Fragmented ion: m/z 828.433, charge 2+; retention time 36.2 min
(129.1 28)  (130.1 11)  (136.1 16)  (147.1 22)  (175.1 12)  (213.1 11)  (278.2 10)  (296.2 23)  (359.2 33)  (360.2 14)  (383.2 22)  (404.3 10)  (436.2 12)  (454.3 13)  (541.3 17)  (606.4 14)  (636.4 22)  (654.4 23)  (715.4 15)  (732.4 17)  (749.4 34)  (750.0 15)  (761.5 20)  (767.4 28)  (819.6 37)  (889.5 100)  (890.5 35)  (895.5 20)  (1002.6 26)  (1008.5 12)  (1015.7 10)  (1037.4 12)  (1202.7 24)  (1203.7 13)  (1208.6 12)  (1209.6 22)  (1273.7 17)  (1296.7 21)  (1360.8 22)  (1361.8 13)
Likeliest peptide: SAHSASLIPSVSN[+0.9840]GSLK, 95%
Calculated mass: 1654.8526 Da
Bond coverage: 9 of 16
Neutral mass: 1654.851 Da
Stretches of unproven order: S1-H3, P9-V11, S12-N13, G14-L16
Peak assignments: y1-H2O 129.1, y1 147.1, b3-H2O 278.2, b3 296.2, b4 383.2, y4 404.3, b5-H2O 436.2, b5 454.3, b6 541.3, y6 606.4, b7-H2O 636.4, b7 654.4, b8-H2O or y15(2+) 749.4, b8 767.4, parent-H2O(2+) 819.6, y9 889.5, y9+i 890.5, y10 1002.6, y12 1202.7, y12+i 1203.7, y13 1273.7, y14 1360.8, y14+i 1361.8

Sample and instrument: The sample analysed here came from Mus musculus. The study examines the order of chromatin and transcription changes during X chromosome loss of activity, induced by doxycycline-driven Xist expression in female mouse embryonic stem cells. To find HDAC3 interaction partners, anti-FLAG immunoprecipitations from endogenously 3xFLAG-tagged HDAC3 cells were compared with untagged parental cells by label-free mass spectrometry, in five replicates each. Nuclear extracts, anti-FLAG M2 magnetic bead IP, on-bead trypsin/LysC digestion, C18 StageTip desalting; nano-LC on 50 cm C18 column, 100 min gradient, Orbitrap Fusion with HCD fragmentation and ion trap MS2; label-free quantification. Recorded for this sample: strain: TX1072 female embryonic stem cell line or derived clone; material: embryonic stem cell nuclear extract; extract: anti-FLAG immunoprecipitation, on-bead digest. Proteins were subjected to digestion with trypsin. Note that the data were acquired on Orbitrap Fusion with HCD fragmentation. The fragment scans are low resolution (about ±0.5 m/z).